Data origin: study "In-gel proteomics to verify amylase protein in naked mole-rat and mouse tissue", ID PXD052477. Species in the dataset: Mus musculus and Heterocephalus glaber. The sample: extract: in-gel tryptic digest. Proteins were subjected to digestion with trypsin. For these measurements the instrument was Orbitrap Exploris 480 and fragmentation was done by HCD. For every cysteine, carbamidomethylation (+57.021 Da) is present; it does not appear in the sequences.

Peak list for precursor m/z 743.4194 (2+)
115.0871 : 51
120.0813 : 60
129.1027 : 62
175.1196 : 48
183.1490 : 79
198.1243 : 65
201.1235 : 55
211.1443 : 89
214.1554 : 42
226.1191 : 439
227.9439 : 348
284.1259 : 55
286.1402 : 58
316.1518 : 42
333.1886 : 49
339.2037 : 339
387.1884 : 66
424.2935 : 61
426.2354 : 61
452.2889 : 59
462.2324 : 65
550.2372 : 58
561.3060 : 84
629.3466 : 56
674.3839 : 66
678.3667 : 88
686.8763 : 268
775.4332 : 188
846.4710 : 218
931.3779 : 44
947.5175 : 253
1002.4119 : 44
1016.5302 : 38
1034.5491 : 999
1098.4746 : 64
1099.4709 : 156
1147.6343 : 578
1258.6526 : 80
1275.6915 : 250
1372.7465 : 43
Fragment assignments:
175.1196 y1
183.1490 a2
198.1243 internal-PQ-CO
201.1235 internal-IS
211.1443 b2
226.1191 internal-PQ
333.1886 y3
339.2037 b3
387.1884 internal-VEAS
424.2935 a4
426.2354 internal-PQIS
452.2889 b4
462.2324 y4
561.3060 y5
629.3466 y12-H2O++
674.3839 y6
678.3667 y13-NH3++
686.8763 y13++
775.4332 y7
846.4710 y8
947.5175 y9
1016.5302 y10-H2O
1034.5491 y10
1147.6343 y11
1275.6915 y12
1372.7465 y13
Proposed peptide: IPQISTATLVEASR (99%)
PTMs: none | Monoisotopic mass: 1484.8199 Da | Mass error: +3.0 ppm | Backbone bonds with an ion: 12 of 13 | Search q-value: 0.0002 | Observed mass: 1484.824 Da | Residues the ladder does not order: A12-S13